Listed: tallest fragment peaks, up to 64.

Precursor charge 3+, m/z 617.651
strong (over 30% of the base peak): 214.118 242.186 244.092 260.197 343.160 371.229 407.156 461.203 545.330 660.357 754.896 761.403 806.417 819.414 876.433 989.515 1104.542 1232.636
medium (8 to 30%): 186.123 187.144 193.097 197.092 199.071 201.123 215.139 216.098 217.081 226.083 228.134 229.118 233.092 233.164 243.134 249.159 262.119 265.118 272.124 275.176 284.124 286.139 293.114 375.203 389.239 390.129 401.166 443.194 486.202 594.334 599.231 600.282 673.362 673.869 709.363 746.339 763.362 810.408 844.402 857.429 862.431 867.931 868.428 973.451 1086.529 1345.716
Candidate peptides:
  VNEYLKDLDTDGVEIK - 99%
PTMs: none | Molecular formula: C81H131N19O30 | Theoretical neutral mass: 1849.9309 Da | Explained intensity: 76% | Bond coverage: 12 of 15 | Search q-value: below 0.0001 | Protein match: Isocitrate dehydrogenase [NADP] (icd, Q8KFH5) | Precursor neutral mass: 1849.931 Da
Ion assignments: 260.20 = y2+, 389.24 = y3+, 545.33 = y5+, 660.36 = y6+, 761.40 = y7+, 876.43 = y8+, 989.52 = y9+, 1104.54 = y10+, 1232.64 = y11+, 1345.72 = y12+, 673.36 = y12++, 754.90 = y13++, 819.41 = y14++, 214.12 = b2+, 343.16 = b3+, 862.43 = b7+, 242.19 = y2-H2O+, 371.23 = y3-H2O+, 1086.53 = y10-H2O+, 810.41 = y14-H2O++, 867.93 = y15-NH3++, 197.09 = b2-NH3+, 844.40 = b15-NH3++, 186.12 = a2+, 199.07 = int. DT-H2O, 201.12 = int. DL-CO, 215.14 = int. EI-CO, 216.10 = int. NE-CO, 217.08 = int. DT, 226.08 = int. NE-H2O, 229.12 = int. DL, 243.13 = int. EI, 244.09 = int. NE, 265.12 = int. EY-CO, 272.12 = int. DGV, 286.14 = int. GVE, 293.11 = int. EY, 401.17 = int. DGVE, 407.16 = int. NEY, 673.87 = y12++ M+1, 868.43 = y15-NH3++ M+1

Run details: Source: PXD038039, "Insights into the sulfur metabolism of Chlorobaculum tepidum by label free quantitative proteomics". Species of origin: Chlorobaculum tepidum TLS. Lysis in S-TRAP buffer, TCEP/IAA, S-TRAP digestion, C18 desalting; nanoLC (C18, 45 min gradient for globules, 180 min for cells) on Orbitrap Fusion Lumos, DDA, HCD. Conditions of this sample: material: whole cell lysate; time: 20 hours post incubation. Proteolysis was carried out with trypsin. Precursor fragmentation: HCD.